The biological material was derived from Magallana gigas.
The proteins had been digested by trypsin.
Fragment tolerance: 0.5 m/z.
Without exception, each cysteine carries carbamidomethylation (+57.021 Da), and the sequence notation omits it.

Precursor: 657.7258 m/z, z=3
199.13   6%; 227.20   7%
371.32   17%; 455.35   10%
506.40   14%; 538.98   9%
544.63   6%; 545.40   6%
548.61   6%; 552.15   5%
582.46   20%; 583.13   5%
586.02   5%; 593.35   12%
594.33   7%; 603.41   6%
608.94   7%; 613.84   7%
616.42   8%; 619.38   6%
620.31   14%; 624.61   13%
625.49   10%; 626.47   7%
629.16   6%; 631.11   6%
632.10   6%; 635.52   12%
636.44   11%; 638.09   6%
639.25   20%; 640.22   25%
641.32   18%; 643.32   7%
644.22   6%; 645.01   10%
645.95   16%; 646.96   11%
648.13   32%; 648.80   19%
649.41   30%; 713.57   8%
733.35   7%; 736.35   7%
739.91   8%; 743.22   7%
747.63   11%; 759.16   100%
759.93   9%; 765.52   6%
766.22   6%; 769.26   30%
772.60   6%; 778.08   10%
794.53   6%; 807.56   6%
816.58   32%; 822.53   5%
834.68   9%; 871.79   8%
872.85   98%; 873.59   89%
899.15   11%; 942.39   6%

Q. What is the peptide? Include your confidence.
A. IILDPTLEPKPKPVSPAR, almost certain

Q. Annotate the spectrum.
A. y10++ 538.98, y11++ 603.41, y14++ 759.16, y14+++ 506.40, y15++ 816.58, y16++ 872.85, y16+++ 582.46, y17+++ 620.31, b2 227.20, b4 455.35, b17++ 899.15, y7-H2O 736.35, b6-H2O 635.52, a2 199.13

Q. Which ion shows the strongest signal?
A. At m/z 759.16: y14++, corresponding to the last 14 residues (PTLEPKPKPVSPAR), charge 2+.

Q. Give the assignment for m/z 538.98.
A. Peak at m/z 538.98, assigned y10++: the last 10 residues (PKPKPVSPAR), charge 2+.